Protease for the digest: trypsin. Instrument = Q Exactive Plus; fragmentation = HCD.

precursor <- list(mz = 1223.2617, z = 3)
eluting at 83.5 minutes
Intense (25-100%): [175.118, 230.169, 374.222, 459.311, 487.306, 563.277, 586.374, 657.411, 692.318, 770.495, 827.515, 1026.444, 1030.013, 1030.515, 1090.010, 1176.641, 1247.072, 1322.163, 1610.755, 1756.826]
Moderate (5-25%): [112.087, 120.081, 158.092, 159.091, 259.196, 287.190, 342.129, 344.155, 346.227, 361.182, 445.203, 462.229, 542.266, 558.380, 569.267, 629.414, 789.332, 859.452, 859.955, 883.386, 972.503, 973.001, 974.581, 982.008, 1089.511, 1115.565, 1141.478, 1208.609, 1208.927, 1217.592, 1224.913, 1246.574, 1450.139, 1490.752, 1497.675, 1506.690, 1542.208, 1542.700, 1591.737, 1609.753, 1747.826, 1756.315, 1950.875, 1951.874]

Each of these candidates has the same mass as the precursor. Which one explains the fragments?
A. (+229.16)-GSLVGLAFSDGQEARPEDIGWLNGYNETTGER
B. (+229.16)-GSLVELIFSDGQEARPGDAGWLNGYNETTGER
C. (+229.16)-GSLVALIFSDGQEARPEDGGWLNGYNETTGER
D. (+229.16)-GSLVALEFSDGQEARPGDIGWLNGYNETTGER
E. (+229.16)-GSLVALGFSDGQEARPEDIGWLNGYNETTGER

E
Matched b and y ions by option: 21 for A, 11 for B, 12 for C, 15 for D and 23 for E.

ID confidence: 99%
Interpreted peaks:
175.118,y1
361.182,y3
462.229,y4
563.277,y5
692.318,y6
1026.444,y9
1609.753,y14
1950.875,y17
1089.511,y19 2+
1246.574,y22 2+
287.190,b1
374.222,b2
487.306,b3
586.374,b4
657.411,b5
770.495,b6
827.515,b7
974.581,b8
1176.641,b10
1490.752,b13
859.452,b15 2+
972.503,b17 2+
1030.013,b18 2+
158.092,y1-NH3
344.155,y3-NH3
445.203,y4-NH3
789.332,y7-NH3
1591.737,y14-H2O
1497.675,y27-NH3 2+
259.196,a1
346.227,a2
459.311,a3
558.380,a4
629.414,a5
1217.592,prec-NH3 3+
342.129,int. PED
112.087,R-NH3 immonium
120.081,F immonium
159.091,W immonium
230.169,tag ion
859.955,b15 2+ isotope
973.001,b17 2+ isotope
1030.515,b18 2+ isotope
1951.874,y17 isotope